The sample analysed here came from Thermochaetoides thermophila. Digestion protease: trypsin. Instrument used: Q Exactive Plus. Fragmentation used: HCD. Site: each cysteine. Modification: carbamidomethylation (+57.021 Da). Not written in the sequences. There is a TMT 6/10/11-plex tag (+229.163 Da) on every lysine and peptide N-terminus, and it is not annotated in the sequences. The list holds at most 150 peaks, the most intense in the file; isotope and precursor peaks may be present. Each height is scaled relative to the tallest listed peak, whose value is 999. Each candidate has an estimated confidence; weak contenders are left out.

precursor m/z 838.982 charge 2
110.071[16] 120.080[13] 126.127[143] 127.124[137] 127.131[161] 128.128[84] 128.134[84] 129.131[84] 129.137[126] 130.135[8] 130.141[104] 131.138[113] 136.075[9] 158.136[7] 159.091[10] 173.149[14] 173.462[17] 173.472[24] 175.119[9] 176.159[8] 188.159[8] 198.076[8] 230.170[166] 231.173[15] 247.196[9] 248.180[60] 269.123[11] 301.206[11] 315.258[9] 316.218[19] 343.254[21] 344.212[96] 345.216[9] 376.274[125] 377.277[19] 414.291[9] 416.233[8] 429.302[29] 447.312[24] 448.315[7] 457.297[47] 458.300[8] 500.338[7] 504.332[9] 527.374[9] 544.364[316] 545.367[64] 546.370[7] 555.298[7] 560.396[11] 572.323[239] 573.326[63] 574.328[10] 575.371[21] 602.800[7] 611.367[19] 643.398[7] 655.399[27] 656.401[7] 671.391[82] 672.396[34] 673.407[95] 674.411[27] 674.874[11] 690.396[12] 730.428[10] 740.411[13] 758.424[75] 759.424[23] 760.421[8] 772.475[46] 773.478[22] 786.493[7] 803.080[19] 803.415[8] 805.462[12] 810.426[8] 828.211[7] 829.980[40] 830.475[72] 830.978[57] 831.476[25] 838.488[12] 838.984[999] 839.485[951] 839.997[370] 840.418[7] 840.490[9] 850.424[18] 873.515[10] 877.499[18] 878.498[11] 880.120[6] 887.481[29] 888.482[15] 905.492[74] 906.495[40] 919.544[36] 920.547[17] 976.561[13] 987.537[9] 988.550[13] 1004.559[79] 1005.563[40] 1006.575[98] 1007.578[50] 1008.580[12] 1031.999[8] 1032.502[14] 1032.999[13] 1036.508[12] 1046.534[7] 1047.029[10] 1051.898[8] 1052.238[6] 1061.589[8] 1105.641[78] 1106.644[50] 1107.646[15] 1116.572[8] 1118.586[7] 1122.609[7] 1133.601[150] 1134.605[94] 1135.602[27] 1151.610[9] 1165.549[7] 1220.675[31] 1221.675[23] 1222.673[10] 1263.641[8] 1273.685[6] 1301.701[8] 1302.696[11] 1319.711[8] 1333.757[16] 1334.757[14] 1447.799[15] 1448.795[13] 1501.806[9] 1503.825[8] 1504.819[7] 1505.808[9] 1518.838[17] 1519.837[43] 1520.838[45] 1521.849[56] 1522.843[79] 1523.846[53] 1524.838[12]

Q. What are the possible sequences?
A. NLDVSFVEPAK (confidence 0.99)

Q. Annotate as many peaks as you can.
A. 838.984 = precursor++, 839.485 = precursor++ isotope, 544.364 = y3+, 572.323 = b3+, 230.170 = whole tag, 127.131 = reporter, 1133.601 = b8+, 126.127 = reporter, 127.124 = reporter, 129.137 = reporter, 376.274 = y1+, 131.138 = reporter, 130.141 = reporter, 1006.575 = y7+, 344.212 = b1+, 673.407 = y4+, 1134.605 = b8+ isotope, 129.131 = reporter, 128.128 = reporter, 128.134 = reporter, 671.391 = b4+, 1004.559 = b7+, 1105.641 = y8+, 758.424 = b5+, 905.492 = b6+, 830.475 = precursor-NH3++, 545.367 = y3+ isotope, 573.326 = b3+ isotope, 830.978 = precursor-NH3++ isotope, 1007.578 = y7+ isotope, 1106.644 = y8+ isotope, 457.297 = b2+, 772.475 = y5+, 829.980 = precursor-H2O++, 1005.563 = b7+ isotope, 906.495 = b6+ isotope, 919.544 = y6+, 672.396 = b4+ isotope, 1220.675 = y9+, 429.302 = a2+, 887.481 = b6-H2O+, 1135.602 = b8+ 2nd isotope, 674.411 = y4+ isotope, 655.399 = y4-H2O+, 831.476 = precursor-NH3++ 2nd isotope, 447.312 = y2+, 759.424 = b5+ isotope, 1221.675 = y9+ isotope, 773.478 = y5+ isotope, 377.277 = y1+ isotope, 316.218 = a1+, 877.499 = a6+, 920.547 = y6+ isotope, 1333.757 = y10+, 888.482 = b6-H2O+ isotope, 231.173 = whole tag isotope, 1107.646 = y8+ 2nd isotope, 1334.757 = y10+ isotope, 120.080 = imm(F), 740.411 = b5-H2O+, 976.561 = a7+, 1008.580 = y7+ 2nd isotope, 1302.696 = b10+ isotope, 878.498 = a6+ isotope, 730.428 = a5+, 574.328 = b3+ 2nd isotope, 1222.673 = y9+ 2nd isotope, 345.216 = b1+ isotope, 987.537 = b7-NH3+, 458.300 = b2+ isotope, 130.135 = reporter, 760.421 = b5+ 2nd isotope, 1116.572 = b8-NH3+, 1301.701 = b10+, 643.398 = a4+, 555.298 = b3-NH3+, 656.401 = y4-H2O+ isotope, 546.370 = y3+ 2nd isotope, 448.315 = y2+ isotope